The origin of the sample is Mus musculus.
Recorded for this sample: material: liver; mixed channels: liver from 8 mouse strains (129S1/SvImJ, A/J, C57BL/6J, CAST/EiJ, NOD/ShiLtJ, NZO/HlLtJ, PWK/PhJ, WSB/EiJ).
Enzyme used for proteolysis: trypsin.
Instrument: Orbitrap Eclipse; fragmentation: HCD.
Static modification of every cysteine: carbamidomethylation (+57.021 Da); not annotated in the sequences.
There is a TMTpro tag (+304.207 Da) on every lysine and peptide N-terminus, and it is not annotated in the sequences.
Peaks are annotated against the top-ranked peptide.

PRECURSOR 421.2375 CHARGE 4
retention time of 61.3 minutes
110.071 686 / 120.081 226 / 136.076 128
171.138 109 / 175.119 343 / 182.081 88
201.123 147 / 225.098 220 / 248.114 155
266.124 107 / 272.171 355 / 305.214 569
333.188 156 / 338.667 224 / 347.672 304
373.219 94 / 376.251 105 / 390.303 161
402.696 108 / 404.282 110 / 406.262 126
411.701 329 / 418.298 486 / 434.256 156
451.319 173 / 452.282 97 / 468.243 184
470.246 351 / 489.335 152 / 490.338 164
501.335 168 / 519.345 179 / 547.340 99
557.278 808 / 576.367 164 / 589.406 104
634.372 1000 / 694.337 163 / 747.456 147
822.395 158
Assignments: y1 = 175.119, y3 = 333.188, y4 = 470.246, y5 = 557.278, y6 = 694.337, y6^2 = 347.672, y8 = 822.395, y8^2 = 411.701, y9^2 = 468.243, b1 = 418.298, b2 = 519.345, b3 = 634.372, b4 = 747.456, y6-H2O^2 = 338.667, y8-H2O^2 = 402.696, b2-H2O = 501.335, a1 = 390.303, int. HS = 225.098, int. GAH = 266.124, immonium H = 110.071, intact tag = 305.214
Sequence: LTDLLGAHSHSAR
Probability correct: 99%
Modified residues: only the fixed ones; Intensity explained: 71%; Bond coverage: 10 of 12; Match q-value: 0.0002; Protein's organism: Mus musculus; Observed mass: 1680.921 Da; Order not fixed by the main ion series: G6-A7, S11-A12